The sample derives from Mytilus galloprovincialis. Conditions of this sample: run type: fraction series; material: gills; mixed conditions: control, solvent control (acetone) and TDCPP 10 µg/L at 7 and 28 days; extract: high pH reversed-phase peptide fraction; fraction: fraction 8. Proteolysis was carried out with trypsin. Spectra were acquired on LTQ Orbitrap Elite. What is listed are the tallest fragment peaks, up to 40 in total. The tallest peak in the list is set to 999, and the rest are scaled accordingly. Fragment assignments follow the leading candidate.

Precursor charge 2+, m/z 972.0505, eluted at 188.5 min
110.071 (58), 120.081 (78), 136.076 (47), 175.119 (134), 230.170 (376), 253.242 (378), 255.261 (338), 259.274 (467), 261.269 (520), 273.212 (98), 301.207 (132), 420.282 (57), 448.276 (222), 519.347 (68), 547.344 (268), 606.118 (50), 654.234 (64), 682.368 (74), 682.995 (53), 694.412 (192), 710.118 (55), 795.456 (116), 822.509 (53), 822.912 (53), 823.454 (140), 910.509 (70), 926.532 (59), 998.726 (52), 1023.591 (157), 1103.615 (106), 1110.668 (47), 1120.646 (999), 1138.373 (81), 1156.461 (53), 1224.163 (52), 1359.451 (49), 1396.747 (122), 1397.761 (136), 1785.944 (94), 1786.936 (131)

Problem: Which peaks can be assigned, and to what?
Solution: 1120.646: y11, 230.170: cleaved tag, 547.344: b3, 448.276: b2, 694.412: b4, 1023.591: y10, 823.454: b5, 1397.761: y13 13C, 175.119: y1, 301.207: b1, 1396.747: y13, 795.456: a5, 1103.615: y11-NH3, 273.212: a1, 120.081: immonium F, 519.347: a3, 926.532: y9, 420.282: a2

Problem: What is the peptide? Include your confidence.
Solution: (+229.16)-AFVFEPPPGVSANLLR, probability 99%

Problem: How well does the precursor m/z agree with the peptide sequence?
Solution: -0.8 ppm, based on a calculated m/z of 972.0512.

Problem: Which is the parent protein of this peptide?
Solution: Dynein heavy chain 1, cytosolic (MGAL_10B028898, A0A8B6BRE7), residues 2243 to 2258.

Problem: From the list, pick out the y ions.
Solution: y1, y9, y10, y11 and y13.

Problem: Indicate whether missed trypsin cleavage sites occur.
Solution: Missed sites: 0.